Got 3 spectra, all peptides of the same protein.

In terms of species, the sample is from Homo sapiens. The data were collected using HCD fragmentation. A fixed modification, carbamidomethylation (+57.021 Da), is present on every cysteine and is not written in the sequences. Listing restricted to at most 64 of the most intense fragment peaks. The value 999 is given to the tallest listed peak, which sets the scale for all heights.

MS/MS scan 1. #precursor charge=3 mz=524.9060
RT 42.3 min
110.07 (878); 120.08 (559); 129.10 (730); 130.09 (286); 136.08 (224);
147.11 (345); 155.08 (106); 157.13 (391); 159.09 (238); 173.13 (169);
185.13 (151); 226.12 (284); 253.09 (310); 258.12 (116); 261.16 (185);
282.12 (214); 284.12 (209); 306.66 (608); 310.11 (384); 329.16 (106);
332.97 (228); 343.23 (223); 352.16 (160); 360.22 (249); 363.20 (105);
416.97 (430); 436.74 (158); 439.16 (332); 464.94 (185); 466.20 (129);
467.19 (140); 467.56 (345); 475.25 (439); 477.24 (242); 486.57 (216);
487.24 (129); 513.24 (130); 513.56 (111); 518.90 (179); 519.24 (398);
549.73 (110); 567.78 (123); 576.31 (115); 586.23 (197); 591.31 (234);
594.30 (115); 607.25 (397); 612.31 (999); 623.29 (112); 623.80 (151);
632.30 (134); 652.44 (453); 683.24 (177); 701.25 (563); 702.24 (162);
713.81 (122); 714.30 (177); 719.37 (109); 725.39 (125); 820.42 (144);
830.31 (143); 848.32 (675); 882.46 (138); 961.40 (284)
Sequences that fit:
1. N(+0.98)GHEFDFIHDVNK | 0.99
Fragment assignments: {"y1": 147.11, "y2": 261.16, "y3": 360.22, "y4": 475.25, "y5": 612.31, "y5^2": 306.66, "y6": 725.39, "y6^2": 363.20, "y7^2": 436.74, "y9^2": 567.78, "y10^2": 632.30, "y11^3": 467.56, "y12^3": 486.57, "b3": 310.11, "b4": 439.16, "b5": 586.23, "b6": 701.25, "b7": 848.32, "b8": 961.40, "b9^2": 549.73, "b10^2": 607.25, "b12^2": 713.81, "y1-H2O": 129.10, "y1-NH3": 130.09, "y5-H2O": 594.30, "y10-H2O^2": 623.29, "y10-NH3^2": 623.80, "b6-H2O": 683.24, "b7-H2O": 830.31, "a3": 282.12, "p-H2O^3": 518.90, "p-NH3^3": 519.24, "HD internal": 253.09, "HDV internal": 352.16, "HDVN internal": 466.20, "imm H": 110.07, "imm F": 120.08}

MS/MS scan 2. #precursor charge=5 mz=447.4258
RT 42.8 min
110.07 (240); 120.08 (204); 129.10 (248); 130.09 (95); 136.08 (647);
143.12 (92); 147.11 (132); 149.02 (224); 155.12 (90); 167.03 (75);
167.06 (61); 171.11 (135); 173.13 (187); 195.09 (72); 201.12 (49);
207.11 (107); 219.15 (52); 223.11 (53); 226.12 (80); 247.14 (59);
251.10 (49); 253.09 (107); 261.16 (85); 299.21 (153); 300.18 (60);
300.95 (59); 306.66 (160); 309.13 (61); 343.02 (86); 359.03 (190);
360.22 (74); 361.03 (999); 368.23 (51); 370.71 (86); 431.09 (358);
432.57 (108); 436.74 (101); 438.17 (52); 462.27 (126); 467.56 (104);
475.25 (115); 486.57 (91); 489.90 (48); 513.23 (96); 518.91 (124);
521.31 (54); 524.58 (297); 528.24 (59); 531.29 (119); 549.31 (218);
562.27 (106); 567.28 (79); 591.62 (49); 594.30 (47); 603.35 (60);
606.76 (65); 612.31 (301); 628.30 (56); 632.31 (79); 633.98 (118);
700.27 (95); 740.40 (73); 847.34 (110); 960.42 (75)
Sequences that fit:
1. KVAYSLNGHEFDFIHDVNK | 0.99
Fragment assignments: {"y1": 147.11, "y2": 261.16, "y3": 360.22, "y4": 475.25, "y5": 612.31, "y5^2": 306.66, "y7^2": 436.74, "y10^2": 632.31, "y11^3": 467.56, "y12^3": 486.57, "y13^3": 524.58, "y14^3": 562.27, "b3": 299.21, "b4": 462.27, "b5": 549.31, "y1-H2O": 129.10, "y1-NH3": 130.09, "y5-H2O": 594.30, "b5-H2O": 531.29, "a5": 521.31, "VA-CO internal": 143.12, "VA internal": 171.11, "SL-CO internal": 173.13, "GH internal": 195.09, "SL internal": 201.12, "YS-CO internal": 223.11, "YS internal": 251.10, "HD internal": 253.09, "NGH internal": 309.13, "imm H": 110.07, "imm F": 120.08, "imm Y": 136.08}

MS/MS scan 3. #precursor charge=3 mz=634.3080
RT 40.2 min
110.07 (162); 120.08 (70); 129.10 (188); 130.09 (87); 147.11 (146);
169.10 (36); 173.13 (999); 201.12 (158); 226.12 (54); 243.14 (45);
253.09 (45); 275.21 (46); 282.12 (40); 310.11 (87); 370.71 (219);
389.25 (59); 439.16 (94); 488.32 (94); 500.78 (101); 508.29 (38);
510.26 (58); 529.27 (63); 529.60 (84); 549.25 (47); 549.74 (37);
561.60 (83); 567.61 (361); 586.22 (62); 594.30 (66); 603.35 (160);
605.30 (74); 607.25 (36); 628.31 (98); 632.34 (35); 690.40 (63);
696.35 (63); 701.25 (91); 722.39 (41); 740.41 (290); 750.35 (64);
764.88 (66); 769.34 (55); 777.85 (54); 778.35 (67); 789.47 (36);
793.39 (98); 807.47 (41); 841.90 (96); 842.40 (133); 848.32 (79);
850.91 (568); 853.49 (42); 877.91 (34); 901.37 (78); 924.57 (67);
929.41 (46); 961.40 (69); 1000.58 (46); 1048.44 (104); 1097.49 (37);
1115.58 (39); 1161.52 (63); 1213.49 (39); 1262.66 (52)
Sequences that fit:
1. SLN(+0.98)GHEFDFIHDVNKK | 0.99
Fragment assignments: {"y1": 147.11, "y2": 275.21, "y3": 389.25, "y4": 488.32, "y6": 740.41, "y6^2": 370.71, "y7": 853.49, "y8^2": 500.78, "y9": 1115.58, "y10": 1262.66, "y11^2": 696.35, "y12^2": 764.88, "y13^2": 793.39, "y13^3": 529.27, "y14^2": 850.91, "y14^3": 567.61, "y15^3": 605.30, "b2": 201.12, "b8": 901.37, "b9": 1048.44, "b10": 1161.52, "b15^2": 877.91, "y1-H2O": 129.10, "y1-NH3": 130.09, "y6-H2O": 722.39, "y14-H2O^2": 841.90, "y14-NH3^2": 842.40, "a2": 173.13, "p-H2O^3": 628.31, "NK internal": 243.14, "HD internal": 253.09, "N(+0.98)GH internal": 310.11, "N(+0.98)GHE internal": 439.16, "imm H": 110.07, "imm F": 120.08, "y13^3+i": 529.60}

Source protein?
Lactadherin (MFGE8, Q08431).

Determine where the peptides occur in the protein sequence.
KVAYSLNGHEFDFIHDVNK (159-177), SLNGHEFDFIHDVNKK (163-178), NGHEFDFIHDVNK (165-177).

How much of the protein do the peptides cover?
Covered residues: 20/387 (5%).